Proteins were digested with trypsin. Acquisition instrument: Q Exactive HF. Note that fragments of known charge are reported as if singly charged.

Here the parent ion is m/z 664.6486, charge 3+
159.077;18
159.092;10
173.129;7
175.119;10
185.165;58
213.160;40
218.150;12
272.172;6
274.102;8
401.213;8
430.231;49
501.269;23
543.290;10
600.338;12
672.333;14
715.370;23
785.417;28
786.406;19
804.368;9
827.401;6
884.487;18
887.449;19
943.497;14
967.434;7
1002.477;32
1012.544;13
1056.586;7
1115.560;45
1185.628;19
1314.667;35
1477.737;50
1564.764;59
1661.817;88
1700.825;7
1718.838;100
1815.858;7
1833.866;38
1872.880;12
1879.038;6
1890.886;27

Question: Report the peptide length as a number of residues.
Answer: The peptide is 18 residues long.

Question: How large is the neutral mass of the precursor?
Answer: By the relation M = (m/z − 1.00728) × 3, M is 1990.924 Da.

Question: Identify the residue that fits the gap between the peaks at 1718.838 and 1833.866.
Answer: Measured gap 115.028 versus residue mass 115.027: a match to aspartate (D).

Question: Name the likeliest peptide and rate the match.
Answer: TGDGPSYEELVETEGRPR
Confidence in the match: secure, 99%

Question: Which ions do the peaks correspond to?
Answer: 175.119 -> y1, 272.172 -> y2, 943.497 -> y8, 1056.586 -> y9, 1185.628 -> y10, 1314.667 -> y11, 1477.737 -> y12, 1564.764 -> y13, 1661.817 -> y14, 1718.838 -> y15, 1833.866 -> y16, 1890.886 -> y17, 159.077 -> b2, 274.102 -> b3, 827.401 -> y7-NH3, 1700.825 -> y15-H2O, 1815.858 -> y16-H2O, 1872.880 -> y17-H2O, 185.165 -> LV-CO internal, 213.160 -> LV internal

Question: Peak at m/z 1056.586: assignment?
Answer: The peak at m/z 1056.586 belongs to y9, i.e. the last 9 residues (LVETEGRPR), charge 1+.

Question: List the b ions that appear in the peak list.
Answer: b2 and b3.

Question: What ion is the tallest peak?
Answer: m/z 1718.838 is y15: the last 15 residues (GPSYEELVETEGRPR), charge 1+.

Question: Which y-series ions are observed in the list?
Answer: y1, y2, y8, y9, y10, y11, y12, y13, y14, y15, y16 and y17.